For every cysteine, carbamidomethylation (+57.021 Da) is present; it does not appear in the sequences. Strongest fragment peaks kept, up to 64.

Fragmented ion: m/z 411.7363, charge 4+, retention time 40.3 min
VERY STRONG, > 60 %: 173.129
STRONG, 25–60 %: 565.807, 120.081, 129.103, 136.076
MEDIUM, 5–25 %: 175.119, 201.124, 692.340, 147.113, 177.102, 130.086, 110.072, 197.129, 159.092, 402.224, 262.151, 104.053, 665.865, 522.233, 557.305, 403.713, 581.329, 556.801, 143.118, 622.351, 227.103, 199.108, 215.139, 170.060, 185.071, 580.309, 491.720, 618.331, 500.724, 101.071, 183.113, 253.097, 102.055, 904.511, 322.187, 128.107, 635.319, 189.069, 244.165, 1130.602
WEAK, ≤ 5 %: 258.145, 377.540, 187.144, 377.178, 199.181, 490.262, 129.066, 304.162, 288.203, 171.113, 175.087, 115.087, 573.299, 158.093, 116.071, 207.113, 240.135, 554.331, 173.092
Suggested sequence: SLLSLPEKEDKKEK
How sure: high
Mods: none; Error: +1.2 ppm; Share of listed intensity explained: 42%; Source protein: Cell division cycle and apoptosis regulator protein 1 (CCAR1, Q8IX12); Residues: 789-802; Organism: Homo sapiens
Assigned peaks:
173.129: a2+
565.807: y9++
129.103: y1-H2O+
201.124: b2+
147.113: y1+
130.086: y1-NH3+
665.865: y11++
557.305: b10++ M+1
556.801: b10++
622.351: y10++
183.113: b2-H2O+
102.055: immonium E
904.511: y7+
1130.602: y9+
258.145: y2-H2O+
377.540: y9+++

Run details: Sampled organism(s): Homo sapiens. Recorded for this sample: material: bladder tissue; method: LC-MS/MS, Q Exactive HF. enzyme=trypsin. MS2 fragmentation method: HCD.